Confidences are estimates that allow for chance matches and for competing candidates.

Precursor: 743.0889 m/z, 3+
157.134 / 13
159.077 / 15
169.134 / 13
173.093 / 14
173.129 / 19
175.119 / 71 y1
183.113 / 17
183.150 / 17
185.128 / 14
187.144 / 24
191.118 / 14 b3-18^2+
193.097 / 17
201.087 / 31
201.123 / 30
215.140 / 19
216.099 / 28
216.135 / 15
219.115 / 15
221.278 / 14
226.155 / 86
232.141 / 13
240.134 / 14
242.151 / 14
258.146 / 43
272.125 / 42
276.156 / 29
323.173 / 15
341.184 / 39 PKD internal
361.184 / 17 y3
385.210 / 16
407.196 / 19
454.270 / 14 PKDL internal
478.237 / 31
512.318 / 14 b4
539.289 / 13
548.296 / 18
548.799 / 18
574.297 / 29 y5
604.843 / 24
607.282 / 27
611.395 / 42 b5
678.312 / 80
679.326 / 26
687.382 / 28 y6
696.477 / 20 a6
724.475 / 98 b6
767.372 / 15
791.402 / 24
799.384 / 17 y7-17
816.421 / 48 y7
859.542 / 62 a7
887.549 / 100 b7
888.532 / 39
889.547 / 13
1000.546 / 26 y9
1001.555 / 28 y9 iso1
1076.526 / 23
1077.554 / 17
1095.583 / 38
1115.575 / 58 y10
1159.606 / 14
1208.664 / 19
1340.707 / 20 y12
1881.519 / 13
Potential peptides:
1. RIEIVLYPKDLAEIVNADR, 99%
Modifications: none | Error: +3.4 ppm | Cleavages seen: 11 of 18 | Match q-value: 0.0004 | Protein: OmpA-like domain-containing protein (NITMOv2_2507, A0A0K2GD97) | Residues: 495-513 | Protein's organism: Nitrospira moscoviensis | Precursor neutral mass: 2226.245 Da | Order taken from the database: R1-I4, P8-K9, L11-A12, V15-N16, A17-D18

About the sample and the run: The sample was obtained from Nitrospira moscoviensis. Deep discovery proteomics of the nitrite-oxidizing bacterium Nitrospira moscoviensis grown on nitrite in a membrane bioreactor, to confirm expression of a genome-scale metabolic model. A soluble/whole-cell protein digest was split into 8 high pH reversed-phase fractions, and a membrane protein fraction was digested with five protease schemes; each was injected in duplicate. The sample: strain: M-1; genome: NZ_CP011801.1; material: cells; medium: NOB mineral salts medium with nitrite; setting: membrane bioreactor, steady state; extract: membrane protein fraction (DDM solubilised). Proteins were digested with trypsin. The instrument used was Q Exactive.